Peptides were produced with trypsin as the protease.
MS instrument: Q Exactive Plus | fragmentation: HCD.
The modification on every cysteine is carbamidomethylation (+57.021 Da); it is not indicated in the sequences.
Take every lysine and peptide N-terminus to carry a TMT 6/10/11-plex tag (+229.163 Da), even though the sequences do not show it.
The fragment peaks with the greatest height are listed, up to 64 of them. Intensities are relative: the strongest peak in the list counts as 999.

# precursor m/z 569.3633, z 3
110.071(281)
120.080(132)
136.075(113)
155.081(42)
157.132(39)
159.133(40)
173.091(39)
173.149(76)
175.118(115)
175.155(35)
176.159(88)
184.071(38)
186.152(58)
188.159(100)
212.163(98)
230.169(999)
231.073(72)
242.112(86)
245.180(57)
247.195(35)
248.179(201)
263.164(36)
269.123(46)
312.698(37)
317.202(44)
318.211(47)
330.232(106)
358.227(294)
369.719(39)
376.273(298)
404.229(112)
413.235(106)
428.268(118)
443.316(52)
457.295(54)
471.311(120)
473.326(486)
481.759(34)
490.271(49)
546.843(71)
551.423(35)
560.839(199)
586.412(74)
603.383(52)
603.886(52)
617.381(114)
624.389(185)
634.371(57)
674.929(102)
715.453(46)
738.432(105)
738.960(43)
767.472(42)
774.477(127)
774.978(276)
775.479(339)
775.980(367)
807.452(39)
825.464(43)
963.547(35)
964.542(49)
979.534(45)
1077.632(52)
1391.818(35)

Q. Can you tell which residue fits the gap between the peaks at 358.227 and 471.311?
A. The two peaks differ by 113.084; this matches leucine or isoleucine (L/I), residue mass 113.084.

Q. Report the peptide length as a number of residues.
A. Length: 8 residues.

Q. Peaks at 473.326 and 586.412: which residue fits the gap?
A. Gap of 113.086 observed, consistent with residue mass 113.084 for leucine or isoleucine (L/I).

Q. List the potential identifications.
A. QIYKELPK (confidence 99%)

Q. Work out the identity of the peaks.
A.
imm Y 136.075
whole tag 230.169
a1 330.232
b1 358.227
y1 376.273
a2 443.316
b2 471.311
y2 473.326
b5^2 560.839
y3 586.412
b6^2 617.381
b3 634.371
y7^2 674.929
y4 715.453

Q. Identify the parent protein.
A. Transformation/transcription domain-associated protein (Q8BW25), residues 160 to 167 (shared; other genes: 1).

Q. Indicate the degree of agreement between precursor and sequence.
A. Since the calculated m/z is 569.3655, the error works out to -3.9 ppm.

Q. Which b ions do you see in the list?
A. b1, b2, b3, b5 and b6.

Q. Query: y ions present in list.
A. y1, y2, y3, y4 and y7.